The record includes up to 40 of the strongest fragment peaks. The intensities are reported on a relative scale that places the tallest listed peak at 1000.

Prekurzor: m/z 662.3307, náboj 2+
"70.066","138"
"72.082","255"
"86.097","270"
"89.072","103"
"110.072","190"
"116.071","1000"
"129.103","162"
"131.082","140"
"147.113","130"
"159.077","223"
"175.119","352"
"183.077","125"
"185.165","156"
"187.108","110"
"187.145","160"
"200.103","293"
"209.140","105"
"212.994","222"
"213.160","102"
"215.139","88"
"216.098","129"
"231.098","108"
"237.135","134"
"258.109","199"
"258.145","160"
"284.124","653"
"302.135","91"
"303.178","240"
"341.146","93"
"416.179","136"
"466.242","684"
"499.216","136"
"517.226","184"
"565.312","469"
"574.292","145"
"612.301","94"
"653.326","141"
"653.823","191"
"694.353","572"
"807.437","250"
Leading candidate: SVGGDTLYEAVGR
Certainty: fairly confident, 90%
Modifications: none
Molecular formula: C56H90N16O21
Precursor error: +0.2 ppm
Cleavages seen: 5 of 12
Protein: RNA polymerase II transcription factor (CNAG_04460, J9VZK0)
Organism: Cryptococcus neoformans
Neutral mass: 1322.647 Da
Interpreted peaks:
694.353 y(6)
175.119 y(1)
86.097 imm(L/I)
72.082 imm(V)
807.437 y(7)
653.823 prec-NH3^2
517.226 b(6)
653.326 prec-H2O^2
499.216 b(6)-H2O
416.179 b(5)
187.108 b(2)
612.301 b(7)-H2O

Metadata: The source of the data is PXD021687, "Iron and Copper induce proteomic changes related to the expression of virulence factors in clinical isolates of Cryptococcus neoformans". The sample was obtained from Cryptococcus neoformans VNI. Conditions of this sample: strain: clinical isolate 2807 (VNI); material: cytoplasmic protein extract of yeast cells; medium: minimal medium. The protease used was trypsin. What were the spectra measured on? Q Exactive HF.